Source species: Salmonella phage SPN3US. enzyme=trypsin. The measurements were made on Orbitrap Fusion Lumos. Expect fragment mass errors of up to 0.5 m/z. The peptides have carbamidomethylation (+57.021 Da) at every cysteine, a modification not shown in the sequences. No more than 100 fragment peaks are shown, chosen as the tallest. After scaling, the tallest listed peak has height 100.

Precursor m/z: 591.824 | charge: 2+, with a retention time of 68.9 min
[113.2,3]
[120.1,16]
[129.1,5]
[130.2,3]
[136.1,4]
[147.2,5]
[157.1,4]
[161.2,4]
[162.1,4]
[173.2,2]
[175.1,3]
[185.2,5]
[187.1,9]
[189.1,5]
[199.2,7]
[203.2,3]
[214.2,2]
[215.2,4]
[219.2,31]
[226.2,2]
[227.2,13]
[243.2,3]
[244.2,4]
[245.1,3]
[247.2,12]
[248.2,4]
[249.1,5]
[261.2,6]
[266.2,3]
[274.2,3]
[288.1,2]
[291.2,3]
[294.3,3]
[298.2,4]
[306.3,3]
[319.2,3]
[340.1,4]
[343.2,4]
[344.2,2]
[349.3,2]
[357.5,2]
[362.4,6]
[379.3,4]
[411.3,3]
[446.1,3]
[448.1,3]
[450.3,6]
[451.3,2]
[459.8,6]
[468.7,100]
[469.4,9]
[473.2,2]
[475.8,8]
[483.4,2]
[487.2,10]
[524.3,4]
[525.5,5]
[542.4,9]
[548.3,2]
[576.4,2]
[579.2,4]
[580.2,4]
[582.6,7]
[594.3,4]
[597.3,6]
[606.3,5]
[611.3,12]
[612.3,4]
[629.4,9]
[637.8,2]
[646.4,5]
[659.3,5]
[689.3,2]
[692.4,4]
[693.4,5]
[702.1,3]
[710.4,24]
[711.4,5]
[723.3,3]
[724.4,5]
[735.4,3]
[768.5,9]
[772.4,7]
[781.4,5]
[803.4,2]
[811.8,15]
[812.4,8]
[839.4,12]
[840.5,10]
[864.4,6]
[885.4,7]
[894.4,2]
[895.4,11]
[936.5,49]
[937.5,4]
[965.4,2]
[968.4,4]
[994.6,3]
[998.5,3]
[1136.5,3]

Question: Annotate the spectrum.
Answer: 147.2 -> y1 +K, 248.2 -> y2 +T, 349.3 -> y3 +T, 450.3 -> y4 +T, 597.3 -> y5 +F, 710.4 -> y6 +I, 839.4 -> y7 +E, 936.5 -> y8 +P, 468.7 -> y8++, 542.4 -> y9++ +F, 247.2 -> b2 +VF, 344.2 -> b3 +P, 473.2 -> b4 +E, 129.1 -> y1-H2O, 692.4 -> y6-H2O, 693.4 -> y6-NH3, 219.2 -> a2, 120.1 -> immonium F, 451.3 -> y4 isotope, 711.4 -> y6 isotope, 937.5 -> y8 isotope

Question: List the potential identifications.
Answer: VFPEIFTTTK, probability 99%

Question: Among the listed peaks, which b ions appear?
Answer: b2, b3 and b4.